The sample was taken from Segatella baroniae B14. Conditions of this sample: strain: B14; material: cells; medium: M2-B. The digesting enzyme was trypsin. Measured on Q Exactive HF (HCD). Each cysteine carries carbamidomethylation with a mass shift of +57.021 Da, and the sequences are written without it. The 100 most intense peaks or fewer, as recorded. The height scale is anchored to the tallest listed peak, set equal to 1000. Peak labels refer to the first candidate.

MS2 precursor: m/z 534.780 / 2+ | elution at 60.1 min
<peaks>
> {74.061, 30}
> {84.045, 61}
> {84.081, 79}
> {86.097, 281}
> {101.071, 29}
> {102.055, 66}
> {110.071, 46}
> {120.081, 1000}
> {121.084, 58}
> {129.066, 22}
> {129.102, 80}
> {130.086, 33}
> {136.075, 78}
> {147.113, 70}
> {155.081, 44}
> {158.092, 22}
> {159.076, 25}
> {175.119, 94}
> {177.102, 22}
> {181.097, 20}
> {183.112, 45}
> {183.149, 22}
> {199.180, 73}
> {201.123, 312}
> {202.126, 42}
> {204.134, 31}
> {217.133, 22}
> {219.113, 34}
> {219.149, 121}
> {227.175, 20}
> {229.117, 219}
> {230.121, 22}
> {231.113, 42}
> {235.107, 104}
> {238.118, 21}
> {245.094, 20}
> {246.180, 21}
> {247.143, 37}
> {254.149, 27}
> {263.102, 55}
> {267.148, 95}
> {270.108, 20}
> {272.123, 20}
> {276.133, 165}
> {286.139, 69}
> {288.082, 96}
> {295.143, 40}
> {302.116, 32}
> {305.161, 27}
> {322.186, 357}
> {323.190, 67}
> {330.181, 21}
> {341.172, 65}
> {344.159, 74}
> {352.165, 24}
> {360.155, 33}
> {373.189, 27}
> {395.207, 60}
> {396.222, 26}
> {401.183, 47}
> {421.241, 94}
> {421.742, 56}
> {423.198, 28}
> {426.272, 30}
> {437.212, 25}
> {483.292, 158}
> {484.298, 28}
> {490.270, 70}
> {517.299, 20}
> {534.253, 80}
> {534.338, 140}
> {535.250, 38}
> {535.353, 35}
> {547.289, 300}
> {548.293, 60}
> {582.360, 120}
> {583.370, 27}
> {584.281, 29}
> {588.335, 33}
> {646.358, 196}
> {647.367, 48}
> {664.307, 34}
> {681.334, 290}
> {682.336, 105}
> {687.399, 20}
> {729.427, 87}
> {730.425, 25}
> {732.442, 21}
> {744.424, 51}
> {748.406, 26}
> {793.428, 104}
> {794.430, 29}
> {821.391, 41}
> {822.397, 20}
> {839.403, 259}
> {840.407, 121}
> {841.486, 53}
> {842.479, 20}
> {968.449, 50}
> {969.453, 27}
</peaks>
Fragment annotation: 84.081 imm K-NH3, 101.071 a2, 120.081 imm F, 121.084 imm F iso1, 129.066 b2, 129.102 y1-H2O, 130.086 y1-NH3, 147.113 y1, 246.180 y2, 254.149 int VGP, 276.133 b3, 302.116 int GPM(+15.99), 352.165 int GFF, 395.207 a4, 401.183 int VGPM(+15.99), 423.198 b4, 426.272 y4-CH4SO, 483.292 y5-CH4SO, 484.298 y5-CH4SO iso1, 490.270 y4, 547.289 y5, 548.293 y5 iso1, 582.360 y6-CH4SO, 646.358 y6, 647.367 y6 iso1, 729.427 y7-CH4SO, 730.425 y7-CH4SO iso1, 793.428 y7, 794.430 y7 iso1
Peptide: AGFFVGPM(+15.99)VK
Est. probability: 0.99
Modifications: oxidation on M8
Calculated monoisotopic mass: 1067.5474 Da
Matched intensity: 39%
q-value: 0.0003
Another precursor seems to contribute: VEGTPFDFR, 2+, precursor 534.26. Ions: 175.119 y1, 229.117 b2, 286.139 b3, 322.186 y2, 437.212 y3, 584.281 y4, 681.334 y5, 839.403 y7, 968.449 y8